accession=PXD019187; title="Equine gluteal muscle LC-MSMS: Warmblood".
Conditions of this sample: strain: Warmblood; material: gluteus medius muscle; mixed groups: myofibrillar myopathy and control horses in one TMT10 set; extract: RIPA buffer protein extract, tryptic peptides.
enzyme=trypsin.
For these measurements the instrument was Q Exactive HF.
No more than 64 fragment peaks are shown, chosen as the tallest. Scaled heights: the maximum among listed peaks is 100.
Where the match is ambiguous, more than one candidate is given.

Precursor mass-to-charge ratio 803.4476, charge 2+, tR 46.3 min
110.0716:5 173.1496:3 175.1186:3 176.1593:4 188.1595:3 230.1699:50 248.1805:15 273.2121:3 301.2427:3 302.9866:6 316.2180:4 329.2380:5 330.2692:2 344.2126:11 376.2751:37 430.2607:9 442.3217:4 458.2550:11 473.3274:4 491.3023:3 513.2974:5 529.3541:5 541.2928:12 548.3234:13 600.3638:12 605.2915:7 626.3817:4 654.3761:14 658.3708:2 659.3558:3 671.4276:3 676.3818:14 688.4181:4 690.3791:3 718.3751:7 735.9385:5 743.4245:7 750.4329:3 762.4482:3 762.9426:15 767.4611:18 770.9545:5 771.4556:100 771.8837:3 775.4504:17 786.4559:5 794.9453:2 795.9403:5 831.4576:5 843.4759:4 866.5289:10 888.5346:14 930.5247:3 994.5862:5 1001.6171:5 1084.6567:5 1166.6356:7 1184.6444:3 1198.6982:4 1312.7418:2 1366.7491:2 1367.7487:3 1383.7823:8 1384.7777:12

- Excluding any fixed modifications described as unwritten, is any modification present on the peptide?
  Yep: a TMT 6/10/11-plex tag on the N-terminus, oxidation on M3 and a TMT 6/10/11-plex tag on K10.

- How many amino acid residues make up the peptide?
  Residue count: 10.

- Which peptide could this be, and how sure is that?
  {"(+229.16)-NNM(+15.99)IIVQGDK(+229.16)": 0.99}

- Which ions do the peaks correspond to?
  y1 376.2751
y2 491.3023
y3 548.3234
y4 676.3818
y5 775.4504
y6 888.5346
y7 1001.6171
b1 344.2126
b2 458.2550
b3 605.2915
b4 718.3751
b5 831.4576
b6 930.5247
y4-H2O 658.3708
y4-NH3 659.3558
y8-CH4SO 1084.6567
y9-CH4SO 1198.6982
b3-CH4SO 541.2928
b4-CH4SO 654.3761
b5-CH4SO 767.4611
b6-CH4SO 866.5289
b7-CH4SO 994.5862
b9-CH4SO 1166.6356
a1 316.2180
a2 430.2607
a4 690.3791
p-CH4SO(2+) 771.4556
p-NH3(2+) 794.9453
intact tag 230.1699

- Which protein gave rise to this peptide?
  Titin (TTN, A0A5F5PKC5), residues 13837 to 13846.

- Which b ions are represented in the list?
  b1, b2, b3, b4, b5 and b6.

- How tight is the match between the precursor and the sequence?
  Against the calculated m/z of 803.4554, the error is -9.7 ppm.

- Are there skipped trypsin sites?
  Missed cleavages: none.